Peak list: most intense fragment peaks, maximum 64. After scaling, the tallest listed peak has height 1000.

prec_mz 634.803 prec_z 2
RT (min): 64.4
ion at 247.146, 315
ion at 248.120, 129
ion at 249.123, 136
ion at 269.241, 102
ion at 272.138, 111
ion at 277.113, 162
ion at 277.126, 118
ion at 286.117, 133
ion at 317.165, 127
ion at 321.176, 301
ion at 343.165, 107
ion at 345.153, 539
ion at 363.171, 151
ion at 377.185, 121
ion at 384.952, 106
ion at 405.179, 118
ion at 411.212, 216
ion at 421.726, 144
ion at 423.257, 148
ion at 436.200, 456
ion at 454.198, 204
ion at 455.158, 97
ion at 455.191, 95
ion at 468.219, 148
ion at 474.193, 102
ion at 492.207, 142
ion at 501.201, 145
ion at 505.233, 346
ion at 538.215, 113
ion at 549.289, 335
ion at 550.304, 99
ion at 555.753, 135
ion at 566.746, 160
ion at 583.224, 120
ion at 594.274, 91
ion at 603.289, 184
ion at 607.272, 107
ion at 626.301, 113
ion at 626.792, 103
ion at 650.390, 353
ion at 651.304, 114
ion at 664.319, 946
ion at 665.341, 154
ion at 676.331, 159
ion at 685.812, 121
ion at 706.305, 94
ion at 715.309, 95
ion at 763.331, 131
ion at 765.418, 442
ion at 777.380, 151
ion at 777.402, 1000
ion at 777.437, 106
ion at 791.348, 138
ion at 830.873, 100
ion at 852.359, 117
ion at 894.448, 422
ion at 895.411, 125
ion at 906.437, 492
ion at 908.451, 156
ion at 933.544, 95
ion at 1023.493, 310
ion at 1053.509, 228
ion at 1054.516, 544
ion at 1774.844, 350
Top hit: NTFEIDLDSSK (confidence 99%)
Modified residues: none
Monoisotopic mass: 1267.5932 Da
Intensity explained: 36%
Cleavages seen: 7 of 10
From protein: GDP-Man:Man(3)GlcNAc(2)-PP-Dol alpha-1,2-mannosyltransferase (alg11, O74878)
Species: Schizosaccharomyces pombe
Observed mass: 1267.591 Da
Fragment assignments: 321.18: y3+, 345.15: b3-H2O+, 363.17: b3+, 436.20: y4+, 474.19: b4-H2O+, 492.21: b4+, 549.29: y5+, 626.30: parent-NH3++, 664.32: y6+, 777.40: y7+, 906.44: y8+, 1053.51: y9+

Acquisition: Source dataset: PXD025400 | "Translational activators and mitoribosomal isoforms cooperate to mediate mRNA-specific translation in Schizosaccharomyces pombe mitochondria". The sample was sourced from Schizosaccharomyces pombe 927. Anti-cMyc immunoprecipitation from mitochondria (Mg2+), short SDS-PAGE migration, Coomassie staining, in-gel trypsin digestion; nanoElute C18 Aurora column 100 min gradient, timsTOF Pro PASEF DDA, m/z 100-1700. Experimental condition: material: mitochondria; extract: anti-cMyc immunoprecipitate. Proteolysis: trypsin. The mass spectrometer was timsTOF Pro.